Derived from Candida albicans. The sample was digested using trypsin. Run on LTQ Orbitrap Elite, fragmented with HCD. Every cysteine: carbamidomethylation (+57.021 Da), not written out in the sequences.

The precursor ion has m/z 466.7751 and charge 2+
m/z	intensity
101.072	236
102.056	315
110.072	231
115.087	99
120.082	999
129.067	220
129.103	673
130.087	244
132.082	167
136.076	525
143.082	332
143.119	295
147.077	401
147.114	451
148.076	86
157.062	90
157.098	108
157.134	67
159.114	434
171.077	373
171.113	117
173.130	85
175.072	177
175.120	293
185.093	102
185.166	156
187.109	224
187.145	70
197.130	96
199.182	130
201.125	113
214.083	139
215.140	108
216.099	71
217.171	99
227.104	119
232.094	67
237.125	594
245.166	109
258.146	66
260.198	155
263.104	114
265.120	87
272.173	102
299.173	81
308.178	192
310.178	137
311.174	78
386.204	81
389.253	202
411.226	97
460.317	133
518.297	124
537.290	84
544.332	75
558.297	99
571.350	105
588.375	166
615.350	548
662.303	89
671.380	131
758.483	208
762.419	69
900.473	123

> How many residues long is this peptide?
9 residues in total.

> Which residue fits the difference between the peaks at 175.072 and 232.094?
Delta = 57.022; match: glycine (G) (residue mass 57.021).

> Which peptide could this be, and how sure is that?
SSGIQSLLK 99%

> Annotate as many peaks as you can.
imm. Q: 101.072
y1-H2O: 129.103
y1-NH3: 130.087
a2: 147.077
y1: 147.114
b2-H2O: 157.062
b2: 175.072
b3-H2O: 214.083
b3: 232.094
y2: 260.198
y4: 460.317
y5-NH3: 571.350
y5: 588.375
y7: 758.483

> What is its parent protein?
V-type proton ATPase subunit G (VMA10, Q59U85), residues 2 to 10.

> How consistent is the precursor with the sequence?
Referenced to the computed m/z of 466.7742, the error is +1.9 ppm.